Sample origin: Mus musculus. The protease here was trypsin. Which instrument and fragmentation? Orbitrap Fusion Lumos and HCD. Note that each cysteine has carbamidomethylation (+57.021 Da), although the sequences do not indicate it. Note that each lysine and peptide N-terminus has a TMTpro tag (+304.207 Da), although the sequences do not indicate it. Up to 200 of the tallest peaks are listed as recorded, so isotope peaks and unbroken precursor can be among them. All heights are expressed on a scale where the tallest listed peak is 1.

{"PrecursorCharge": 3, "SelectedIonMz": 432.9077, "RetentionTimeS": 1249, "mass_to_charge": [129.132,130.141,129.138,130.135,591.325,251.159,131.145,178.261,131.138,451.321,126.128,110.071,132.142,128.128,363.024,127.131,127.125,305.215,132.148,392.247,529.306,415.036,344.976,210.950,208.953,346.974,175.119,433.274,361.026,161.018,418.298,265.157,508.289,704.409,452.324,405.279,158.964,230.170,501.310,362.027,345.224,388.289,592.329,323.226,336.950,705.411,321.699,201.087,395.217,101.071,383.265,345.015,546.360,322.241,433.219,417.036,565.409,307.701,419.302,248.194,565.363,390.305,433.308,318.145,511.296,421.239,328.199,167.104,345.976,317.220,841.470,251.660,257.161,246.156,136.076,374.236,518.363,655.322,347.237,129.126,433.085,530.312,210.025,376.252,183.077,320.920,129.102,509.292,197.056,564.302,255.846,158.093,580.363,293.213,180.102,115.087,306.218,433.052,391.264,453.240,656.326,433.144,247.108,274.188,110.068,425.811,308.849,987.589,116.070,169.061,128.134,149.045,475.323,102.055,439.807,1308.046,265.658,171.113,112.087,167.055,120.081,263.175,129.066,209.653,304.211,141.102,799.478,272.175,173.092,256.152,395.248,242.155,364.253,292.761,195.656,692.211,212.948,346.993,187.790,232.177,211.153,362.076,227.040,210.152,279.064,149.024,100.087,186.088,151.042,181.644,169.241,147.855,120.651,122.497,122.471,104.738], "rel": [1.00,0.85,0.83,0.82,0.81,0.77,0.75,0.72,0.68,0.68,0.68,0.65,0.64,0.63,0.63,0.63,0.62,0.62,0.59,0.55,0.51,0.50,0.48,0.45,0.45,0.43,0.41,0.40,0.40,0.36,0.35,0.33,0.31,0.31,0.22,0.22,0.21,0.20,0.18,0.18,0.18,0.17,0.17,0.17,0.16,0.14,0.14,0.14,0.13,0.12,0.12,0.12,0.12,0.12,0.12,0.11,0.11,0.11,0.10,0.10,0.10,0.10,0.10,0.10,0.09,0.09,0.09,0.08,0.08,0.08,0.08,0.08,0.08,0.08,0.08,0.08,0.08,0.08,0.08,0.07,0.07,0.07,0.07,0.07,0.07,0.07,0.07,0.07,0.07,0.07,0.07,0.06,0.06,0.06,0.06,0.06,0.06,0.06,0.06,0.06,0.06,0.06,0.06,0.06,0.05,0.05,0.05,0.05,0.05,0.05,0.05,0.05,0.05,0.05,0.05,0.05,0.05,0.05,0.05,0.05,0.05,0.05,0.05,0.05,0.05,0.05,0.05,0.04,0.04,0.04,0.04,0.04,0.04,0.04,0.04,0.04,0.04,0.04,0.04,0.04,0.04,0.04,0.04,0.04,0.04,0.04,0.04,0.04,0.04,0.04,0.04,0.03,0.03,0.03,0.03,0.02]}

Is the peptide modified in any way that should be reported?
Yes, oxidation on M4.

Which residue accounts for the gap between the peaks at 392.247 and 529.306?
Spacing 137.059 -> histidine (H), residue mass 137.059.

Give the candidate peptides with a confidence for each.
SHLM[Oxidation]YAVR
Confidence: 99%

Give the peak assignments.
110.071 = Imm-H; 112.087 = Imm-R-NH3; 126.128 = reporter ion; 127.125 = reporter ion; 127.131 = reporter ion; 128.128 = reporter ion; 128.134 = reporter ion; 129.126 = reporter ion; 129.132 = reporter ion; 129.138 = reporter ion; 130.135 = reporter ion; 130.141 = reporter ion; 131.138 = reporter ion; 131.145 = reporter ion; 132.142 = reporter ion; 132.148 = reporter ion; 136.076 = Imm-Y; 158.093 = y1-NH3+; 175.119 = y1+; 256.152 = b2-H2O++; 257.161 = y2-NH3+; 265.157 = b2++; 265.658 = b2++ iso1; 274.188 = y2+; 305.215 = tag ion; 306.218 = tag ion iso1; 321.699 = b3++; 328.199 = y3-NH3+; 345.224 = y3+; 364.253 = a1+; 392.247 = b1+; 395.217 = b4++; 421.239 = y7-CH4SO++; 453.240 = y7++; 501.310 = a2+; 508.289 = y4+; 509.292 = y4+ iso1; 511.296 = b2-H2O+; 529.306 = b2+; 530.312 = b2+ iso1; 591.325 = y5-CH4SO+; 592.329 = y5-CH4SO+ iso1; 655.322 = y5+; 656.326 = y5+ iso1; 704.409 = y6-CH4SO+; 705.411 = y6-CH4SO+ iso1; 841.470 = y7-CH4SO+

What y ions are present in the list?
y1, y2, y3, y4, y5 and y7.

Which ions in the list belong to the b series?
b1, b2, b3 and b4.

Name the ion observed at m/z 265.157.
Ion: b2++. m/z: 265.157. Corresponds to the first 2 residues (SH), charge 2+.